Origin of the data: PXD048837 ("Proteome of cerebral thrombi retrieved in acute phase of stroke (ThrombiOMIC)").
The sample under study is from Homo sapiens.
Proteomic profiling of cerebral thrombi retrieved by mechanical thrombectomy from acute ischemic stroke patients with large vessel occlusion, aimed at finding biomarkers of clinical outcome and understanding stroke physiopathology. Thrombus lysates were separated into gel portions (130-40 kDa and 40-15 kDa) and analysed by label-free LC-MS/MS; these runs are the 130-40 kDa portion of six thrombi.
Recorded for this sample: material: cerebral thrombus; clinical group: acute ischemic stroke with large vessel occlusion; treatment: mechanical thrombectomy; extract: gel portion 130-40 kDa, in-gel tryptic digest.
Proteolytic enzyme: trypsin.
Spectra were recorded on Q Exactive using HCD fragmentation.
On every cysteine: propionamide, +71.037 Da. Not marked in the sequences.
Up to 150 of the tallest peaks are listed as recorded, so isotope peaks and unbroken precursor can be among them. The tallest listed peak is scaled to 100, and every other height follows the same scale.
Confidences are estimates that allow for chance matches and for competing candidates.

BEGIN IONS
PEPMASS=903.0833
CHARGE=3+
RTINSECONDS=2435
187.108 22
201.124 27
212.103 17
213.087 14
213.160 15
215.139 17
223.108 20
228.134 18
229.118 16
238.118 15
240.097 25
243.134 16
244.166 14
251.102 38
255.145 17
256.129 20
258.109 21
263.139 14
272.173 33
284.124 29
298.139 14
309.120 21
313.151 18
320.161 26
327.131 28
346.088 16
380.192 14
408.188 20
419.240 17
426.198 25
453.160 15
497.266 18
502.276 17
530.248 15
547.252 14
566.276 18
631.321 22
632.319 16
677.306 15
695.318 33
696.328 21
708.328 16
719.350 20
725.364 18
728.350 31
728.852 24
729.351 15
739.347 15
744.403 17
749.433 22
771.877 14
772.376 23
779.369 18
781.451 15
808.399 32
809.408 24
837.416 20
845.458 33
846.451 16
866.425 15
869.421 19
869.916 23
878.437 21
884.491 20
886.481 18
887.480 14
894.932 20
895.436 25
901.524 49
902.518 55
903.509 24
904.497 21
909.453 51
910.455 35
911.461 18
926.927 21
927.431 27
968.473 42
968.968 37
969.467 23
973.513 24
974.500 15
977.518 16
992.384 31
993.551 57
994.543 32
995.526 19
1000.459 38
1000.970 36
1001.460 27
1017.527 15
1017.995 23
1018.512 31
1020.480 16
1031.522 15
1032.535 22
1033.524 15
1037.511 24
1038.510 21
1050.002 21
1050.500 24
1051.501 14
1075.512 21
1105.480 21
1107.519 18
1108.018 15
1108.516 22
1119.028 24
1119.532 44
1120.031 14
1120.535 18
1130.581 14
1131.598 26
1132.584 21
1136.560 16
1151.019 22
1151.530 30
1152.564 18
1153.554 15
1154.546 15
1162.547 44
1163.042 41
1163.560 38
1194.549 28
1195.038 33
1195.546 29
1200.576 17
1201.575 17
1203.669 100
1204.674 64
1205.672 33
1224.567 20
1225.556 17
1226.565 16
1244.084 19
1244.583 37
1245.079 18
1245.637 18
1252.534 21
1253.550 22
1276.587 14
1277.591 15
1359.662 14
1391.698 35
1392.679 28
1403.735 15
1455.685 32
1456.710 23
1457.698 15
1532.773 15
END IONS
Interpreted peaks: y2 (272.17); y3 (419.24); y4 (566.28); y5 (695.32); y6 (808.40); y7 (909.45); y8 (1037.51); y9 (1200.58); y12 (1455.69); y12^2 (728.35); y15^2 (926.93); y16^2 (1000.46); y17^2 (1050.00); y18^2 (1107.52); y19^2 (1151.02); y20^2 (1194.55); b3 (320.16); b7 (708.33); b9 (992.38); b10 (1105.48); b11 (1252.53); y2-17 (255.15); y4-64 (502.28); y5-64 (631.32); y5-18 (677.31); y6-64 (744.40); y8-64 (973.51); y8-17 (1020.48); y12-64 (1391.70); y12-18^2 (719.35); y15-64^2 (894.93); y17-64^2 (1018.00); y18-64^2 (1075.51); y19-64^2 (1119.03); y20-64^2 (1162.55); int(PGT-18) (238.12); int(PGT) (256.13); int(YSSD) (453.16); int(PGTYQ) (547.25); y5-64 13C (632.32); y12^2 13C (728.85); y12^2 13C2 (729.35); y6 13C (809.41); y15-64^2 13C (895.44); y7 13C (910.46); y7 13C2 (911.46); y15^2 13C (927.43); y16^2 13C (1000.97); y8 13C (1038.51); y17^2 13C (1050.50); y18^2 13C (1108.02); y18^2 13C2 (1108.52); y19-64^2 13C (1119.53); y19-64^2 13C2 (1120.03); y19-64^2 13C3 (1120.54); y19^2 13C (1151.53); y20-64^2 13C (1163.04); y9 13C (1201.58)
Match: GVYSSDVFDIFPGTYQTLEM[Oxidation]FPR, carrying a sodium ion in place of a proton (+21.982 Da) at an undetermined site (90%)
Protein: Ceruloplasmin (CP, P00450)
Position in protein: 1009-1031
Species: Homo sapiens
Observed mass: 2706.228 Da